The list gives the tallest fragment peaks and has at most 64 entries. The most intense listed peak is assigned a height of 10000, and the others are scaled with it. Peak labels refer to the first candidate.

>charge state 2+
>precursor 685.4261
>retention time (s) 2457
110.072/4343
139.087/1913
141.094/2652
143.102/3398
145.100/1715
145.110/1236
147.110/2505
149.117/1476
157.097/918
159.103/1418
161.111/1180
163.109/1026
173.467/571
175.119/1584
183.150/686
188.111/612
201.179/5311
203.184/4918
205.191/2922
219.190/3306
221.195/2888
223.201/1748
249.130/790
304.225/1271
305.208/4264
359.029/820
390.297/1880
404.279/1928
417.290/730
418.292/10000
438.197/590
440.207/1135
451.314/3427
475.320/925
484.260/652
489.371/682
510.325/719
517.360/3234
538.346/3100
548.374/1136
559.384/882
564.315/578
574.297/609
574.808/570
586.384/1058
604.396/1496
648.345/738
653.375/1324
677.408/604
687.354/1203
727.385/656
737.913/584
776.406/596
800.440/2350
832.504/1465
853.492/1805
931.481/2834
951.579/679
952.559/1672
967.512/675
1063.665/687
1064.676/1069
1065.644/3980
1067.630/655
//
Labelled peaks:
* 418.292 = b(1)
* 451.314 = y(1)
* 517.360 = b(2)
* 538.346 = y(2)
* 390.297 = a(1)
* 853.492 = y(5)
* 952.559 = y(6)
* 604.396 = b(3)
* 832.504 = b(5)
* 653.375 = y(3)
* 586.384 = b(3)-H2O
* 489.371 = a(2)
Proposed peptide: (itraq8)-LVSIDSK(itraq8) - very strong, 99%
Modifications: an iTRAQ 8-plex tag on the N-terminus and an iTRAQ 8-plex tag on K7
Theoretical neutral mass: 1368.8438 Da
Precursor error: -4.5 ppm
Cleavages seen: 6 of 6
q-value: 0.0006
Protein's organism: Sus scrofa
Residues the ladder does not order: none

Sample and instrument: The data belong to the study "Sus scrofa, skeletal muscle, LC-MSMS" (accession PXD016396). The sample originates from Sus scrofa domesticus. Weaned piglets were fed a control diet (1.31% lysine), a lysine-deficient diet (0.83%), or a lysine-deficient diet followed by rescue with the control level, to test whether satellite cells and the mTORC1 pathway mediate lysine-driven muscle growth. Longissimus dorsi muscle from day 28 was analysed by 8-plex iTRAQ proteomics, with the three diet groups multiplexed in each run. Protease used: trypsin. The measurements used Orbitrap Fusion as the mass spectrometer and HCD for fragmentation.